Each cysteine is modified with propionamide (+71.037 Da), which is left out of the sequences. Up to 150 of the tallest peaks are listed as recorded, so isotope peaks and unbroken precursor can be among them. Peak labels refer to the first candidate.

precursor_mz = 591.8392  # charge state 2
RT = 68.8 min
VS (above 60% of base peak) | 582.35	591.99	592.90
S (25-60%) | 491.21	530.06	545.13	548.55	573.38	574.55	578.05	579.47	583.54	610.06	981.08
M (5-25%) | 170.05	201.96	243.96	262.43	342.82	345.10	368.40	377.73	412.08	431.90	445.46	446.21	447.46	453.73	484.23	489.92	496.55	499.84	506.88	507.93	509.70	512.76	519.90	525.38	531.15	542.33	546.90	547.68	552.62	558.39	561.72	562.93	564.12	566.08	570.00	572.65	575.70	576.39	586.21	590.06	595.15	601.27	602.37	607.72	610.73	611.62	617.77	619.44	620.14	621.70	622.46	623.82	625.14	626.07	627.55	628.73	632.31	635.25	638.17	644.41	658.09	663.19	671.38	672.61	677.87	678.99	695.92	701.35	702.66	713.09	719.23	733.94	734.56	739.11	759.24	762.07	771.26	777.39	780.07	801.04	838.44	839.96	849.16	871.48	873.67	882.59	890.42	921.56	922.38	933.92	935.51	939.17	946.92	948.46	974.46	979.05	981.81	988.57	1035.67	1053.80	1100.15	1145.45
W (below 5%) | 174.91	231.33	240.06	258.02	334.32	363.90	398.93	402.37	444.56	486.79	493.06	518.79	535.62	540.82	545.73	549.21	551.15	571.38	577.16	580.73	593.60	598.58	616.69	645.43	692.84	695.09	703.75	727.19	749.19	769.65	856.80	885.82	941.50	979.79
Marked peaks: 345.10 [y3] | 545.13 [y5] | 491.21 [y9 2+] | 548.55 [y10 2+] | 201.96 [b2] | 412.08 [b4] | 525.38 [b5] | 838.44 [b8] | 921.56 [b9-H2O] | 582.35 [precursor-H2O 2+]
Candidates, best first:
* SNPILLEATPK: firm
Modified residues: none
Chemical formula: C53H91N13O17
Calculated mass: 1181.6656 Da
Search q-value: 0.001
From protein: NADPH-dependent glutamate synthase (gltA, A0ABQ0E4Q5)
Residues: 407-417
Neutral mass: 1181.664 Da
Order not fixed by the main ion series: P3-I4, E7-A8, T9-K11

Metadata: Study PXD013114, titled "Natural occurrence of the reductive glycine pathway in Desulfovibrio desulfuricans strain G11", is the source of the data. Material from Desulfovibrio falkowii was analysed. Sample details: strain: G11 (DSM 7057); material: cells; medium: heterotrophic (acetate/H2/CO2/sulphate); time: late exponential phase. Proteins were digested with trypsin. Spectra were acquired by CID fragmentation; the instrument was LTQ Orbitrap. Fragment m/z values are accurate only to about 0.5.